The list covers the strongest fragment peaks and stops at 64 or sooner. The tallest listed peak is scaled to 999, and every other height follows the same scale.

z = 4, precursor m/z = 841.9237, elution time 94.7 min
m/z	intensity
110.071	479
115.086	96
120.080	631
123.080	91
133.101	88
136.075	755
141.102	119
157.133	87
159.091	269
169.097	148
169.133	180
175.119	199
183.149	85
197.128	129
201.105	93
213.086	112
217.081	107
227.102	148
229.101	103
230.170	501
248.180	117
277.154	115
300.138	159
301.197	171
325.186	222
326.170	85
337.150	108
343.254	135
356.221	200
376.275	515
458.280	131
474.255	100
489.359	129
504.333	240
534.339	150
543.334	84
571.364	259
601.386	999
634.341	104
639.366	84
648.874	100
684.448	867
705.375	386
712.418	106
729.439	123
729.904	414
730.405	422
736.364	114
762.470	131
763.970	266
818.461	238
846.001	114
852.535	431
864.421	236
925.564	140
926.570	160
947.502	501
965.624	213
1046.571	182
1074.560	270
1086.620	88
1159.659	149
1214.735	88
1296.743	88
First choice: (tmt)-AFADALEVIPMALSENSGMNPIQTMTEVR, probability 90%
Mods: a TMT 6/10/11-plex tag on the N-terminus
Chemical formula: C142[13C]4H239N36[15N]O47S3
Theoretical neutral mass: 3363.6716 Da
Bond coverage: 10 of 28
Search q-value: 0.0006
Protein: T-complex protein 1 subunit epsilon (Cct5, P80316)
Protein's organism: Mus musculus
Observed mass: 3363.666 Da
Order not shown by the fragments: A1-D4, P10-N20, P21-I22, T24-V28
Peak assignments: 175.119 (y1) | 736.364 (y6) | 864.421 (y7) | 1074.560 (y9) | 634.341 (b4) | 705.375 (b5) | 818.461 (b6) | 947.502 (b7) | 1046.571 (b8) | 1159.659 (b9) | 300.138 (int PMA) | 325.186 (int NPI) | 120.080 (imm. F) | 230.170 (intact tag)

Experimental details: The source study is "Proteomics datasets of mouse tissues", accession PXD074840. Sample organism: Mus musculus. Sample conditions: strain: C57BL/6N; sex: male and female mixed in TMT set. enzyme=trypsin. Setup: Orbitrap Exploris 240, HCD.